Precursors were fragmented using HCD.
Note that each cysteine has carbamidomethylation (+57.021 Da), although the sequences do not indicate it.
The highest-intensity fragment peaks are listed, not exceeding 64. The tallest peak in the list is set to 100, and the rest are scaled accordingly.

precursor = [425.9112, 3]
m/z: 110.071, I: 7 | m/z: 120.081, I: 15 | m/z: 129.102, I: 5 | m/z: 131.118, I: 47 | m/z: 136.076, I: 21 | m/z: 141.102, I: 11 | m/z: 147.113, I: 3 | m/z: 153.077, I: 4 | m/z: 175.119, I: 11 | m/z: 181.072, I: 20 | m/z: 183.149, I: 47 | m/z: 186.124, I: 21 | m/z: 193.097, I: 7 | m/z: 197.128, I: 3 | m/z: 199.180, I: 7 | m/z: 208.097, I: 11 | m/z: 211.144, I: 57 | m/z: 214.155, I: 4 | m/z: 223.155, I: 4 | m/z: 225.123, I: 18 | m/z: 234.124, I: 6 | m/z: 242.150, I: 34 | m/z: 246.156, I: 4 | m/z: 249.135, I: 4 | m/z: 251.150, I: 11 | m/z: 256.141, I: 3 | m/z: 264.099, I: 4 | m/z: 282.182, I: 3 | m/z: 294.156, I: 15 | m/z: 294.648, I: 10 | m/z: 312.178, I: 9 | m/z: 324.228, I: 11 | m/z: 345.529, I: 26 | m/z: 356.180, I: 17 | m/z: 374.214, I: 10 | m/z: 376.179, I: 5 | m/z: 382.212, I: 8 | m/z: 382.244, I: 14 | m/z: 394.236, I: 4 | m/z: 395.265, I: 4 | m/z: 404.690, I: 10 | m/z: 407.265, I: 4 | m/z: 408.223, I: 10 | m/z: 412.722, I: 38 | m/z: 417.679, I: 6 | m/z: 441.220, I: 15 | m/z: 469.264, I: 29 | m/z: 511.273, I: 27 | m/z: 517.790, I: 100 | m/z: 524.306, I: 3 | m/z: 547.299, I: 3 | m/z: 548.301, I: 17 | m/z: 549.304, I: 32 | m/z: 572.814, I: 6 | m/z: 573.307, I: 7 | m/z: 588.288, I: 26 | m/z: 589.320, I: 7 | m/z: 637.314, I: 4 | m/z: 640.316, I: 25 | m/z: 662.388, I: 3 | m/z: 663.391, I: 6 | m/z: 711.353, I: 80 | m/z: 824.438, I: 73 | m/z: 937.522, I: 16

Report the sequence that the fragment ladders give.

The uncharged mass of the precursor at m/z 425.9112 (3+) is 1274.712 Da.

y series, read from the C-terminus, starting from water plus a proton (19.018):
y1 175.119: +156.101 = R
y2 246.156: +71.037 = A
y3 374.214: +128.058 = Q
y4 511.273: +137.059 = H
y5 640.316: +129.043 = E
y6 711.353: +71.037 = A
y7 824.438: +113.085 = L/I
y8 937.522: +113.084 = L/I
Spacing between the final y ion and MH+: 338.20 = a gap (residues unknown)

Sequence with mass gaps: [338.20 Da]LLAEHQAR. Any L could be I.

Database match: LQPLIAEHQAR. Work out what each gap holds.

- LQP: calculated 338.195, observed 338.20
The whole peptide comes to 1274.710 Da, against 1274.712 measured.

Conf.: 0.99
Ion assignments:
imm H: 110.071
y1: 175.119
int. PL-CO: 183.149
int. PL: 211.144
a2: 214.155
b2-NH3: 225.123
b2: 242.150
y2: 246.156
y4^2+: 256.141
int. PLI: 324.228
y9^3+: 345.529
y6^2+: 356.180
y3: 374.214
int. PLIA: 395.265
y7^2+: 412.722
y8^2+: 469.264
y4: 511.273
y9^2+: 517.790
int. PLIAE: 524.306
y10-H2O^2+: 572.814
y10-NH3^2+: 573.307
y5: 640.316
y6: 711.353
y7: 824.438
y8: 937.522